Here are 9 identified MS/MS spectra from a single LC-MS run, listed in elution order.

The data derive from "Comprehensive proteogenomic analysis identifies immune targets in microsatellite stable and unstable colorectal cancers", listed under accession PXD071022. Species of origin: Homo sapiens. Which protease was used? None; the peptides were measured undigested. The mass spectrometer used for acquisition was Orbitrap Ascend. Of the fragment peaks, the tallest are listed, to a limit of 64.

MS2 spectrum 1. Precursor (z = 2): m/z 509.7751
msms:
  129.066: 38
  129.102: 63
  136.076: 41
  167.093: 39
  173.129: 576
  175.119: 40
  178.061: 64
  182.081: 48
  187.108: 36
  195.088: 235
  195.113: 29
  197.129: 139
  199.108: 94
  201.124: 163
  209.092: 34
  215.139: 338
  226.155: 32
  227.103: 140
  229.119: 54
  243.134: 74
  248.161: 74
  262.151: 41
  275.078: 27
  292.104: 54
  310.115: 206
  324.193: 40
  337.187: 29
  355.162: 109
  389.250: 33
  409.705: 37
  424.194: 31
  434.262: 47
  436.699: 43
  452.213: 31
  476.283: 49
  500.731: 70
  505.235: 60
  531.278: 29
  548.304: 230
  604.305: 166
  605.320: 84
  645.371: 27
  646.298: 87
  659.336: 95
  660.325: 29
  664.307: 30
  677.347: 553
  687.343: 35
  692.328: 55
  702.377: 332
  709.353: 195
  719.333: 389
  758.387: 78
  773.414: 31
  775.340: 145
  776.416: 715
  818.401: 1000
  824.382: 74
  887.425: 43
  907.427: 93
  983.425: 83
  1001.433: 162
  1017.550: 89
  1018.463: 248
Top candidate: EIVENSVTK
Confidence: very high, 99%
Elemental formula: C43H75N11O17
Order taken from the database: E1-I2, S6-V7, T8-K9
Fragment annotation: y2 (248.16), y4 (434.26), y5 (548.30), y6 (677.35), y7 (776.42), b2 (243.13), y1-H2O (129.10), y5-NH3 (531.28), y6-H2O (659.34), y6-NH3 (660.33), b3-H2O (324.19), a2 (215.14)
Looks chimeric with: EDAPESITR (2+), giving y1 (175.12), y3 (389.25), y4 (476.28), y6 (702.38), y7 (773.41)

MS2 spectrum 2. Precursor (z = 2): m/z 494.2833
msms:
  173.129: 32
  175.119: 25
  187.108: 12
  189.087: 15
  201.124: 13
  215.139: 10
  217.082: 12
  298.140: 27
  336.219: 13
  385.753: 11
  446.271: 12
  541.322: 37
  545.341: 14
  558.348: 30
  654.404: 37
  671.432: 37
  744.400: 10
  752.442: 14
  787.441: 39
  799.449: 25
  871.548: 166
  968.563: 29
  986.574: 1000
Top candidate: TVNQVLASR
Confidence: high, 90%
Elemental formula: C41H74N14O14
Order taken from the database: T1-V2, N3-Q4, L6-S8
Fragment annotation: y1 (175.12), y4 (446.27), y5 (545.34), y7 (787.44), b2 (201.12), b3-NH3 (298.14), a2 (173.13)

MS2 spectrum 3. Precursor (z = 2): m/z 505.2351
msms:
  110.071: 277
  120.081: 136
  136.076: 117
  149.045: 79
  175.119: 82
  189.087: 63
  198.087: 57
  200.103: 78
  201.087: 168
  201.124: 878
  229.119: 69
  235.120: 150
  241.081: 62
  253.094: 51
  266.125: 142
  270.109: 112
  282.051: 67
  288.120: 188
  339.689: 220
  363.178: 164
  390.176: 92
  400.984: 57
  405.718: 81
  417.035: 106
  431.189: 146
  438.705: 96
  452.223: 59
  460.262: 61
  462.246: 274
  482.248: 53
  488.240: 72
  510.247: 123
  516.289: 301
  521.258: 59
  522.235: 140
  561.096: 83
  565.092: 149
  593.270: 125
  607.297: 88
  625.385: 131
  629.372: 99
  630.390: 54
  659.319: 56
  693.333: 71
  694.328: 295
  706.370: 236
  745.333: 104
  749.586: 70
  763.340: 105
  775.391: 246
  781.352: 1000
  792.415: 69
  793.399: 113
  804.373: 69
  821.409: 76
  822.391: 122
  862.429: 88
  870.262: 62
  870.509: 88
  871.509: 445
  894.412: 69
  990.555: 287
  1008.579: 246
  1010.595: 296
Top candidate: DISTAMSER
Confidence: very high, 99%
Elemental formula: C39H68N12O17S
Order taken from the database: D1-I2, M6-E8
Fragment annotation: y1 (175.12), y4 (522.24), y5 (593.27), y6 (694.33), y7 (781.35), b2 (229.12), b5 (488.24), y7-H2O (763.34), a2 (201.12)

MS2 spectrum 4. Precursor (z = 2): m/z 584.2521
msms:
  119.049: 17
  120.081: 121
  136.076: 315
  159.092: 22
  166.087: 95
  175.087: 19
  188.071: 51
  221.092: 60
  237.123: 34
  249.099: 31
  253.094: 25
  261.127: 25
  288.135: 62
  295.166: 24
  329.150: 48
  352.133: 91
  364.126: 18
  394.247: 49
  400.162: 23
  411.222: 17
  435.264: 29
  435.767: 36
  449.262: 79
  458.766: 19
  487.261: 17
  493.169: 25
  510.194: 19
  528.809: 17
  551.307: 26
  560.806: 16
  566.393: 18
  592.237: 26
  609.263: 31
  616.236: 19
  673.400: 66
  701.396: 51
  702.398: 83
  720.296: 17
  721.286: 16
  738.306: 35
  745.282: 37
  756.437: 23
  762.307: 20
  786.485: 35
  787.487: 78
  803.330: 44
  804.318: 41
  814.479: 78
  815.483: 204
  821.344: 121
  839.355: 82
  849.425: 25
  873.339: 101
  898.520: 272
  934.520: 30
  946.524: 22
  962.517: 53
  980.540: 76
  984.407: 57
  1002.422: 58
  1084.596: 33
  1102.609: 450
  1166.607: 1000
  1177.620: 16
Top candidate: QHDEVETYF
Confidence: high, 90%
Elemental formula: C52H70N12O19
Order taken from the database: Q1-E4
Fragment annotation: y1 (166.09), y2 (329.15), b4 (510.19), b5 (609.26), b6 (738.31), b7 (839.36), b8 (1002.42), b2-NH3 (249.10), b3-NH3 (364.13), b4-NH3 (493.17), b5-NH3 (592.24), b6-H2O (720.30), b6-NH3 (721.29), b7-H2O (821.34), b8-H2O (984.41), imm. F (120.08), imm. Y (136.08)

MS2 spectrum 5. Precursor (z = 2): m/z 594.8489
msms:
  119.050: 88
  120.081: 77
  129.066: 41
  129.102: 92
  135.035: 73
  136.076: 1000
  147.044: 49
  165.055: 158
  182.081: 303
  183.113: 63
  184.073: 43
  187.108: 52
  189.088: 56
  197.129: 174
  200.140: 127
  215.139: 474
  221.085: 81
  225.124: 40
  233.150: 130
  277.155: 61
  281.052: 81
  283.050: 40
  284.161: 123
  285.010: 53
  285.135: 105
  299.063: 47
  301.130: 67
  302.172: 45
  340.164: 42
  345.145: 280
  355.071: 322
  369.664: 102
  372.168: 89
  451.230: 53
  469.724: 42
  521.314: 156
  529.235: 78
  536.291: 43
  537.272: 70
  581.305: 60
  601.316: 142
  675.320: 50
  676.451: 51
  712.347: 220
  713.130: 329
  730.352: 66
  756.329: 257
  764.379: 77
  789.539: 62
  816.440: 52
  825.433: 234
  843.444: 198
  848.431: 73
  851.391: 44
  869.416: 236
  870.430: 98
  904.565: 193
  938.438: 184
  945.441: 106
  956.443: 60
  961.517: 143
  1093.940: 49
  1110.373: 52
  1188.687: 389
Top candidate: FHDILIRKF
Confidence: high, 90%
Elemental formula: C58H89N15O12
Order taken from the database: L5-F9
Fragment annotation: y5 (676.45), y6 (789.54), y7 (904.57), y8^2 (521.31), b2 (285.14), y2-NH3 (277.16), a3 (372.17), p (1188.69), imm. F (120.08)

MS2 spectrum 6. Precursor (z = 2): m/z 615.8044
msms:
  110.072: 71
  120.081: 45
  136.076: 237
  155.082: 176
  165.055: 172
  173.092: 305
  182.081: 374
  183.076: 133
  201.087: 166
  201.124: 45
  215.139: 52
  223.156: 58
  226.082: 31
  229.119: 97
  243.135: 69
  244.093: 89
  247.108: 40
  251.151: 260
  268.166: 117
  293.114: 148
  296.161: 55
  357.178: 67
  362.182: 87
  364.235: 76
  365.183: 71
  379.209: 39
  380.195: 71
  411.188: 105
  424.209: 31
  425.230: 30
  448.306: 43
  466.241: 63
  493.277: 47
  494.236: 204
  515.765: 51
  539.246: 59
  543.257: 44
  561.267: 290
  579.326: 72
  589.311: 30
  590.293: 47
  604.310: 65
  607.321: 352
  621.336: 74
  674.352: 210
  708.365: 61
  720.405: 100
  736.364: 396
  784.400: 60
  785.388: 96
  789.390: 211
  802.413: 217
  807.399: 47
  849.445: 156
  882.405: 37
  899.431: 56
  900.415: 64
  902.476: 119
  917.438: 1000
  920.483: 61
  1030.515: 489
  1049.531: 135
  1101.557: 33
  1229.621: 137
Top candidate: EAIDQLHLEY
Confidence: very high, 99%
Elemental formula: C55H83N13O19
Order taken from the database: none
Fragment annotation: y1 (182.08), y3 (424.21), y4 (561.27), y5 (674.35), y6 (802.41), y7 (917.44), y8 (1030.52), y8^2 (515.77), y9 (1101.56), b2 (201.09), b7 (807.40), b8 (920.48), b9 (1049.53), y2-H2O (293.11), y4-H2O (543.26), y6-H2O (784.40), y6-NH3 (785.39), y7-H2O (899.43), y7-NH3 (900.42), b2-H2O (183.08), b3-H2O (296.16), b4-H2O (411.19), b5-H2O (539.25), b7-H2O (789.39), b8-H2O (902.48), a2 (173.09), internal ID-CO (201.12), internal LE-CO (215.14), internal LH-CO (223.16), internal ID (229.12), internal LE (243.14), internal DQ (244.09), internal LH (251.15), internal IDQ (357.18), internal HLE-H2O (362.18), internal LHL (364.24), internal QLH (379.21), internal HLE (380.20), internal LHLE (493.28), internal DQLH (494.24), imm. H (110.07), imm. Y (136.08)

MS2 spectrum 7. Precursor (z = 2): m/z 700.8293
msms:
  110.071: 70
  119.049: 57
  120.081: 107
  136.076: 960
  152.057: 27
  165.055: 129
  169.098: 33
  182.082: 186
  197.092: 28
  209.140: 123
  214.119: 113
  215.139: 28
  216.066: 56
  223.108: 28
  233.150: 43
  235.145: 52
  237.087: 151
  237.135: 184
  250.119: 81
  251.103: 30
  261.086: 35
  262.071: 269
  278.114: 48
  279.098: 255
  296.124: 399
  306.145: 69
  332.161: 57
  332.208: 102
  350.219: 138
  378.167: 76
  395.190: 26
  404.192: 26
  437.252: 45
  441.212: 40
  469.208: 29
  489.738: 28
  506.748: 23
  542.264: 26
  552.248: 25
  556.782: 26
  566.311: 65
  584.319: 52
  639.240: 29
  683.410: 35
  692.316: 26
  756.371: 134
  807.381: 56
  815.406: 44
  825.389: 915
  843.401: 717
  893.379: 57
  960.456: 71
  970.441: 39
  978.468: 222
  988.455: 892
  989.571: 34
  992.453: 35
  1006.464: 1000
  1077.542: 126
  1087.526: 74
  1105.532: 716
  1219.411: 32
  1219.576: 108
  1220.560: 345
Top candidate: HVISFDGSYVNY
Confidence: very high, 99%
Elemental formula: C65H89N15O20
Order taken from the database: H1-V2, D6-G7
Fragment annotation: y1 (182.08), y2 (296.12), y3 (395.19), b2 (237.14), b3 (350.22), b4 (437.25), b5 (584.32), b7 (756.37), b8 (843.40), b9 (1006.46), b10 (1105.53), b11 (1219.58), y2-H2O (278.11), y2-NH3 (279.10), y3-NH3 (378.17), b3-H2O (332.21), b5-H2O (566.31), b8-H2O (825.39), b9-H2O (988.46), b10-H2O (1087.53), a2 (209.14), a8 (815.41), a9 (978.47), a10 (1077.54), p-NH3^2 (692.32), internal VN (214.12), internal SY-CO (223.11), internal SY (251.10), imm. H (110.07), imm. F (120.08), imm. Y (136.08)

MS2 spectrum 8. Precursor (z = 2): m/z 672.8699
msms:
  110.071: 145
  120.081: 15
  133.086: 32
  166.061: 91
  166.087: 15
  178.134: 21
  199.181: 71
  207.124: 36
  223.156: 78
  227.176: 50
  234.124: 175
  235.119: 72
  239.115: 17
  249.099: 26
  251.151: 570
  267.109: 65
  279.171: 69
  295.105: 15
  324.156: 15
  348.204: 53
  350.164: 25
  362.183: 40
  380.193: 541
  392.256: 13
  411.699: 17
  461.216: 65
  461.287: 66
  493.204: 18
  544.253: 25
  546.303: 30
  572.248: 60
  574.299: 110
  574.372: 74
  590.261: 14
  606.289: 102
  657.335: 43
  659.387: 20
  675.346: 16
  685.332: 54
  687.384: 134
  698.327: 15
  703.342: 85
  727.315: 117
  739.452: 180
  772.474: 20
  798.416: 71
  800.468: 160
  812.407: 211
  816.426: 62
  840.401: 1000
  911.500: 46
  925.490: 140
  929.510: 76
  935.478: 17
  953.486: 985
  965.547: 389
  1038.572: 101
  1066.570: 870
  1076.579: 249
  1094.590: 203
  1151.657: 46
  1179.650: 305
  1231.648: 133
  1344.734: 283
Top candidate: IHEPEPHILLF
Confidence: very high, 99%
Elemental formula: C65H97N15O16
Order taken from the database: P4-E5
Fragment annotation: y1 (166.09), y2 (279.17), y3 (392.26), y6 (739.45), y8 (965.55), y9 (1094.59), y10 (1231.65), b2 (251.15), b3 (380.19), b5 (606.29), b6 (703.34), b7 (840.40), b8 (953.49), b9 (1066.57), b10 (1179.65), y9-H2O (1076.58), b3-H2O (362.18), b6-H2O (685.33), b7-H2O^2 (411.70), b8-H2O (935.48), a2 (223.16), a6 (675.35), a7 (812.41), a8 (925.49), a9 (1038.57), a10 (1151.66), p (1344.73), internal IL-CO (199.18), internal PH-CO (207.12), internal IL (227.18), internal PH (235.12), internal HE-CO (239.12), internal HE-H2O (249.10), internal HE (267.11), internal PEP (324.16), internal PHI (348.20), internal PEPH (461.22), internal PHIL (461.29), internal HEPE (493.20), internal PEPHI (574.30), internal PHILL (574.37), internal PEPHIL (687.38), imm. H (110.07), imm. F (120.08)

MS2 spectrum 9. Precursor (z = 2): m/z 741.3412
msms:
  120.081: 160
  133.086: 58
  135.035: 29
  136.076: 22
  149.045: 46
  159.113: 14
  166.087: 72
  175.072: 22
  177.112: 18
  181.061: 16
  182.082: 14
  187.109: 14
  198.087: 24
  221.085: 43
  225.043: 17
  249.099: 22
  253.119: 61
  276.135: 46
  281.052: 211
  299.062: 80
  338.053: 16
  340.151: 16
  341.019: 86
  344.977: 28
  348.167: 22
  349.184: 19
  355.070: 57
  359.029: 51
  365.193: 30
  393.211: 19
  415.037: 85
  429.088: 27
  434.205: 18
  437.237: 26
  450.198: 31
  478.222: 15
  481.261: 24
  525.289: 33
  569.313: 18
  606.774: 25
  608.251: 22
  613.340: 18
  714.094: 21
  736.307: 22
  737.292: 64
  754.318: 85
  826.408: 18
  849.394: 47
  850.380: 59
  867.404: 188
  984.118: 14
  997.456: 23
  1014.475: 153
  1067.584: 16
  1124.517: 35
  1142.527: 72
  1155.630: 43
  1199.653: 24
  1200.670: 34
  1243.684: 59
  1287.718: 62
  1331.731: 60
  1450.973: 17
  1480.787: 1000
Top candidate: QHVMEELFQSSF
Confidence: very high, 99%
Elemental formula: C66H96N16O21S
Order taken from the database: Q1-V3, M4-E6
Fragment annotation: y1 (166.09), y2 (253.12), y3 (340.15), b3 (365.19), b6 (754.32), b7 (867.40), b7^2 (434.21), b8 (1014.48), b9 (1142.53), y4-H2O (450.20), b2-NH3 (249.10), b3-NH3 (348.17), b4-H2O (478.22), b5-NH3 (608.25), b6-H2O (736.31), b6-NH3 (737.29), b7-H2O (849.39), b7-NH3 (850.38), b9-H2O (1124.52), b10-NH3^2 (606.77), imm. F (120.08)